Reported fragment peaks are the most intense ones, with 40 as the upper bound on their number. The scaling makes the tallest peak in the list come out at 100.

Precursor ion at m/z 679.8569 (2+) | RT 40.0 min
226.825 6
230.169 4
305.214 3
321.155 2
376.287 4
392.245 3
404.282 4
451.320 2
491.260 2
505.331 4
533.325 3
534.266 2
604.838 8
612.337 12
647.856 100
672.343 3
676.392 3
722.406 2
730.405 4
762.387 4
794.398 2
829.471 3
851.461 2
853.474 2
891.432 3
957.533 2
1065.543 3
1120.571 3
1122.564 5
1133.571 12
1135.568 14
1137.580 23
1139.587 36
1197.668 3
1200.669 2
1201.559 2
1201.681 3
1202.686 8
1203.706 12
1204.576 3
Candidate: (+304.21)-VEM(+15.99)NVQYR
How sure: fairly confident
Chemical formula: C52[13C]7H96N14[15N]2O18S
Calculated monoisotopic mass: 1357.6985 Da
Backbone bonds with an ion: 3 of 7
Measured neutral mass: 1357.699 Da
Residues the ladder does not order: M3-N4, V5-R8
Peak labels:
404.282 b1
533.325 b2
794.398 b4
321.155 y2-17
762.387 y6-64
891.432 y7-64
730.405 b4-64
829.471 b5-64
957.533 b6-64
376.287 a1
505.331 a2
647.856 parent-64(2+)
305.214 intact tag

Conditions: Peptides were produced with trypsin as the protease. MS instrument: Orbitrap Fusion Lumos.